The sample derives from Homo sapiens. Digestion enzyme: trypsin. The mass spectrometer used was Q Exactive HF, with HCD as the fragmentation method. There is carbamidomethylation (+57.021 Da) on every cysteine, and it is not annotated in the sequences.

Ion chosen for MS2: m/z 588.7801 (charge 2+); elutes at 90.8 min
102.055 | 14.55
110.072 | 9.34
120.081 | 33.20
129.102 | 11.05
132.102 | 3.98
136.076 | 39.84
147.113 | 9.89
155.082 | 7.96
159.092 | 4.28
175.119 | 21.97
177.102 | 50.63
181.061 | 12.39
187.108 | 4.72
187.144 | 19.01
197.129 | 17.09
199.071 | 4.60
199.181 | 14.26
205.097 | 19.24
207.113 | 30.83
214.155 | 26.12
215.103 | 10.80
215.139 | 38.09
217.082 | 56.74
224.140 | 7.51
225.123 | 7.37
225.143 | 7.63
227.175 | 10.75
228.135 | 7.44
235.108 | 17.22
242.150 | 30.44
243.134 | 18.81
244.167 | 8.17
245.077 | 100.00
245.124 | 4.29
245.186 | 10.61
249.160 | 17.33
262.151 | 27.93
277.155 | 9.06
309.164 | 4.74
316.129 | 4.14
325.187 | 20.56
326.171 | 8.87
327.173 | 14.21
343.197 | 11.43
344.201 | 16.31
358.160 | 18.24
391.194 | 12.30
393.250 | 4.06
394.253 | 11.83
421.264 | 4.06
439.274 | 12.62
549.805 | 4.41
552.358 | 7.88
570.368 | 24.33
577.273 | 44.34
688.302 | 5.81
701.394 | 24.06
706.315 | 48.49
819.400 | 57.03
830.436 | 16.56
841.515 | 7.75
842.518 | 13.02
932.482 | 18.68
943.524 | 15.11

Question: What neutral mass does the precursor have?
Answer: 1175.546 Da, where the mass equals 2 times (m/z − 1.00728).

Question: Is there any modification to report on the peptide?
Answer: No, there is none to report.

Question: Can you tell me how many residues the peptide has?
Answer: Number of residues: 9.

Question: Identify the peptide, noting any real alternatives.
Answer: DEILEWESR - 99%

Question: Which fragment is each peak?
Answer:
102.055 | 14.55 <Imm-E>
110.072 | 9.34 <unassigned>
120.081 | 33.20 <unassigned>
129.102 | 11.05 <unassigned>
132.102 | 3.98 <unassigned>
136.076 | 39.84 <unassigned>
147.113 | 9.89 <unassigned>
155.082 | 7.96 <unassigned>
159.092 | 4.28 <Imm-W>
175.119 | 21.97 <y1>
177.102 | 50.63 <unassigned>
181.061 | 12.39 <unassigned>
187.108 | 4.72 <unassigned>
187.144 | 19.01 <unassigned>
197.129 | 17.09 <unassigned>
199.071 | 4.60 <unassigned>
199.181 | 14.26 <unassigned>
205.097 | 19.24 <unassigned>
207.113 | 30.83 <unassigned>
214.155 | 26.12 <unassigned>
215.103 | 10.80 <unassigned>
215.139 | 38.09 <unassigned>
217.082 | 56.74 <a2>
224.140 | 7.51 <unassigned>
225.123 | 7.37 <unassigned>
225.143 | 7.63 <unassigned>
227.175 | 10.75 <unassigned>
228.135 | 7.44 <unassigned>
235.108 | 17.22 <unassigned>
242.150 | 30.44 <unassigned>
243.134 | 18.81 <unassigned>
244.167 | 8.17 <unassigned>
245.077 | 100.00 <b2>
245.124 | 4.29 <y2-NH3>
245.186 | 10.61 <unassigned>
249.160 | 17.33 <unassigned>
262.151 | 27.93 <y2>
277.155 | 9.06 <unassigned>
309.164 | 4.74 <unassigned>
316.129 | 4.14 <unassigned>
325.187 | 20.56 <unassigned>
326.171 | 8.87 <unassigned>
327.173 | 14.21 <unassigned>
343.197 | 11.43 <unassigned>
344.201 | 16.31 <unassigned>
358.160 | 18.24 <b3>
391.194 | 12.30 <y3>
393.250 | 4.06 <unassigned>
394.253 | 11.83 <unassigned>
421.264 | 4.06 <unassigned>
439.274 | 12.62 <unassigned>
549.805 | 4.41 <unassigned>
552.358 | 7.88 <unassigned>
570.368 | 24.33 <unassigned>
577.273 | 44.34 <y4>
688.302 | 5.81 <y5-H2O>
701.394 | 24.06 <unassigned>
706.315 | 48.49 <y5>
819.400 | 57.03 <y6>
830.436 | 16.56 <unassigned>
841.515 | 7.75 <unassigned>
842.518 | 13.02 <unassigned>
932.482 | 18.68 <y7>
943.524 | 15.11 <unassigned>